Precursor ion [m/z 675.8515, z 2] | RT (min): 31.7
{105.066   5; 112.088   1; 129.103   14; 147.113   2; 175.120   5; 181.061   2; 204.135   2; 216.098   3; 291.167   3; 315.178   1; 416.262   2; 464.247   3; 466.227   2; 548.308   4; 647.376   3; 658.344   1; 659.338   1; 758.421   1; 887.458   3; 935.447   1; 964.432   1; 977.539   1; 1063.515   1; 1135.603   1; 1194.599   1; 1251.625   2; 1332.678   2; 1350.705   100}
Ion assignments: 129.103 y1-H2O | 147.113 y1 | 204.135 y2 | 216.098 b2 | 291.167 y3 | 548.308 y6 | 647.376 y7 | 977.539 y11 | 1135.603 y13
First choice: SQGTGSSVVGSLSGK
Match probability: 90%
Modifications: none
Calculated mass: 1349.6787 Da
Intensity explained: 20%
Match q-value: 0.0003
Protein: ABC transporter domain-containing protein (HMPREF9195_01379, A0AA87NPR8)
Position in protein: 564-578
Observed mass: 1349.688 Da

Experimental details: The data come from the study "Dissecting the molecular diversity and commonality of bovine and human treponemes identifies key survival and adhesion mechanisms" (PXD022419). Sample details: material: cell pellet. The digesting enzyme was trypsin. Data were collected on Q Exactive.